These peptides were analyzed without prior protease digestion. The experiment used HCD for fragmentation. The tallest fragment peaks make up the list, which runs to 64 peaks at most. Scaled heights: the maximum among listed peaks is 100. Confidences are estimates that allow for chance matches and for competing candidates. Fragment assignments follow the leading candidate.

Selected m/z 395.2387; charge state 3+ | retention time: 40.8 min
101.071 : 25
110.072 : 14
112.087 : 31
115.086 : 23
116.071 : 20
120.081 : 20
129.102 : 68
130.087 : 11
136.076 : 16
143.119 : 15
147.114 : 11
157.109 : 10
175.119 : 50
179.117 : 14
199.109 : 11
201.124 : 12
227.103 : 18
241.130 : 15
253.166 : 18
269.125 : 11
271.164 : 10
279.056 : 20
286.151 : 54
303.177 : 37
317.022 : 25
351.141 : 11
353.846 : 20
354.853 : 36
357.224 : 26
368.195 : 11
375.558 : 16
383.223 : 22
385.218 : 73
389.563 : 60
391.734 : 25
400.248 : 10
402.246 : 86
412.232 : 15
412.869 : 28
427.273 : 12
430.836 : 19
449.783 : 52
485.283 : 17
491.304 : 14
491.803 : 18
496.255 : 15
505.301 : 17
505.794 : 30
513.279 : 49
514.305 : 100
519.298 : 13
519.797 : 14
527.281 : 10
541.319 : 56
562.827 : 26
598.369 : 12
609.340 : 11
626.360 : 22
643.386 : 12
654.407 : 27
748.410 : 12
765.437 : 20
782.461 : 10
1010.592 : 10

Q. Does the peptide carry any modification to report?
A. No.

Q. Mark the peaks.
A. y1 +R (175.119); y2 +Q (303.177); y3 +V (402.246); y6^2 +QLR (400.248); y7^2 +V (449.783); y8^2 +E (514.305); b2 +RE (286.151); b3 +V (385.218); b4 +Q (513.279); b5 +L (626.360); b6 +R (782.461); b6^2 (391.734); b8^2 +VQ (505.301); y1-18 (157.109); y4-17 (541.319); y4-17^2 (271.164); y5-17 (654.407); y8-17^2 (505.794); b2-17 (269.125); b3-17 (368.195); b4-17 (496.255); b5-17 (609.340); b6-17 (765.437); b6-17^2 (383.223); a3 (357.224); a4 (485.283); a5 (598.369); prec-17^3 (389.563); immonium Q (101.071); immonium R-17 (112.087)

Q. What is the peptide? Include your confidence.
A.
- REVQLRVQR, probability 0.99

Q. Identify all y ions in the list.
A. y1, y2, y3, y6, y7 and y8.